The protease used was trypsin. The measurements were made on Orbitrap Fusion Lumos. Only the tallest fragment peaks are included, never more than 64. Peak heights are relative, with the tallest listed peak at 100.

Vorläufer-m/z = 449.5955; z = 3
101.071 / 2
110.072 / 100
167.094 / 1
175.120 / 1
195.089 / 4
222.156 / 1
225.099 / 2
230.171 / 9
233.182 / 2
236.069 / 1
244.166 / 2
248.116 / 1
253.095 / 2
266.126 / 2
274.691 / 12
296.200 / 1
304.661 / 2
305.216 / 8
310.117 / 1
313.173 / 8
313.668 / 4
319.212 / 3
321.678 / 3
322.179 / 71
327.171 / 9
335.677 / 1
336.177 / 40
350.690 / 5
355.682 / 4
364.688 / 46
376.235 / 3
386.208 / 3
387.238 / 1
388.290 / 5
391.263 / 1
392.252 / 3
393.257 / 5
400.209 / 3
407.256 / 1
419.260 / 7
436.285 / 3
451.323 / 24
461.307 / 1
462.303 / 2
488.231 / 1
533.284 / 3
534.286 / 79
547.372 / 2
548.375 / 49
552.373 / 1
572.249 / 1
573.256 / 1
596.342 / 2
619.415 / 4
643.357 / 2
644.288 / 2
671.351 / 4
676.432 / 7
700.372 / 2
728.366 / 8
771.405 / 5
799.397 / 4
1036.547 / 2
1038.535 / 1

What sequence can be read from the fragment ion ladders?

For precursor m/z 449.5955 and charge 3+: neutral mass 1345.765 Da.

From a start of water plus a proton (19.018), the y ions read from the C-terminal end:
y1 451.323: +432.305 = K(+304.21)
y2 548.375: +97.052 = P
y3 619.415: +71.040 = A
y4 676.432: +57.017 = G
The last y ion falls 670.34 short of MH+, which corresponds to a gap (residues unknown)

Reading the b ions from the N-terminus, with a proton (1.007) as the start:
b1 419.260: +418.253 = N with the terminal +304.21
b2 534.286: +115.026 = D
b3 671.351: +137.065 = H
b4 728.366: +57.015 = G
b5 799.397: +71.031 = A
Gap from the last b ion to MH+ - H2O: 529.36 = a gap that may be K(+304.21) + P (this step gives no order)

Peptide: (tmtpro)-NDHGAPK(tmtpro) | calculated mass: 1345.760 Da.

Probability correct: 99%
Ion assignments:
imm(H): 110.07
internal-HG-CO: 167.09
internal-HG: 195.09
internal-DH-CO: 225.10
internal-DH: 253.10
internal-HGA: 266.13
y(2)++: 274.69
cleaved tag: 305.22
internal-DHG: 310.12
b(3)-H2O++: 327.17
b(3)++: 336.18
b(4)-H2O++: 355.68
b(4)++: 364.69
a(1): 391.26
b(5)++: 400.21
y(5)++: 407.26
b(1): 419.26
y(1): 451.32
b(2): 534.29
y(2): 548.38
y(3): 619.42
a(3): 643.36
b(3): 671.35
y(4): 676.43
a(4): 700.37
b(4): 728.37
a(5): 771.41
b(5): 799.40